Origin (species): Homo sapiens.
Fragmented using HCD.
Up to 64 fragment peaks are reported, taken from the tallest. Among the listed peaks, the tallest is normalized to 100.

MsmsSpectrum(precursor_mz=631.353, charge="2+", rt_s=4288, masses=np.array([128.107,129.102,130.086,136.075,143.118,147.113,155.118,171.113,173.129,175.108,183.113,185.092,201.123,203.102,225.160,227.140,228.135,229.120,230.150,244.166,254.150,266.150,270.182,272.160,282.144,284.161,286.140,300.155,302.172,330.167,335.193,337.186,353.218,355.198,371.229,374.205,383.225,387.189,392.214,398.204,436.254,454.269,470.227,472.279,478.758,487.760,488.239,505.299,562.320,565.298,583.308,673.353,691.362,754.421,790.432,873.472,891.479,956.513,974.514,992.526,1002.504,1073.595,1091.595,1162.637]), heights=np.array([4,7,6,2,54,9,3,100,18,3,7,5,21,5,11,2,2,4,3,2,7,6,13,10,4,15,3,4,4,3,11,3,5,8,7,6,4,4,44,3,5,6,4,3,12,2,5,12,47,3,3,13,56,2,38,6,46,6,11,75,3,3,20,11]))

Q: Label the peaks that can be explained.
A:
b2	171.113
y10	992.526
y7	691.362
a2	143.118
y6	562.320
y9	891.479
y4	392.214
y8	790.432
int. VT	201.123
y11	1091.595
int. VT-28	173.129
int. VTT-18	284.161
b3	270.182
y7-18	673.353
y5	505.299
y10-18	974.514
y3	335.193
y12	1162.637
int. AVT	272.160
y1	147.113
int. VT-18	183.113
b4	371.229
y1-18	129.102
int. AVT-18	254.150
y1-17	130.086
b5-18	454.269
y9-18	873.472
y4-18	374.205
int. TT-18	185.092
b4-18	353.218
int. TT	203.102
int. TVEG	387.189
int. EGI-18	282.144
int. VE	229.120
int. VTT	302.172
int. EGI	300.155
y2-18	230.150
int. TT-28	175.108
b5	472.279
int. VEG	286.140
int. TVE	330.167
int. GIG	228.135
y10-18^2+	487.760

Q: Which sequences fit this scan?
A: VAVTTVEGIGSTK, probability 99%

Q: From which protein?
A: Xanthine dehydrogenase/oxidase (XDH, P47989), residues 83 to 95.

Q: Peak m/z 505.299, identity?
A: m/z 505.299 is identified as y5, representing the last 5 residues (IGSTK), charge 1+.

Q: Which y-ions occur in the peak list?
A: y1, y3, y4, y5, y6, y7, y8, y9, y10, y11 and y12.